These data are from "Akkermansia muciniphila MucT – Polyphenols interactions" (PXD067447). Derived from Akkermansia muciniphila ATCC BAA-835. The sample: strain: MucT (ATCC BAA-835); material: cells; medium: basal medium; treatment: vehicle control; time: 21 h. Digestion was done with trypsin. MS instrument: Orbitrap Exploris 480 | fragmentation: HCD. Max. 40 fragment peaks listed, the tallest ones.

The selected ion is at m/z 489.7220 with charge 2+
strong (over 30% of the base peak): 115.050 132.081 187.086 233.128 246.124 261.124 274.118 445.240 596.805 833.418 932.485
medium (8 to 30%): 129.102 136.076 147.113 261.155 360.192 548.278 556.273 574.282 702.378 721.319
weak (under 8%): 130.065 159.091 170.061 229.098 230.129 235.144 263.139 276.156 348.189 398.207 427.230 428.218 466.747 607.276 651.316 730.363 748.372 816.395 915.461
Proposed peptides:
  AWNLCDEK: 0.90
Modified residues: none | Theoretical neutral mass: 977.4277 Da | Error: +1.8 ppm | Intensity explained: 9% | Protein's organism: Akkermansia muciniphila | Order not shown by the fragments: A1-W2, L4-D6
Fragment ions:
* 129.102 = y1-H2O
* 721.319 = y6
* 147.113 = y1
* 159.091 = immonium W
* 230.129 = a2
* 276.156 = y2
* 607.276 = y5
Further peaks fit a co-eluting peptide: SWPYVMKEPSNK (3+), giving y2 261.155, b2 274.118, y3 348.189, y4 445.240, y5 574.282, y6 702.378, y7 833.418, y8 932.485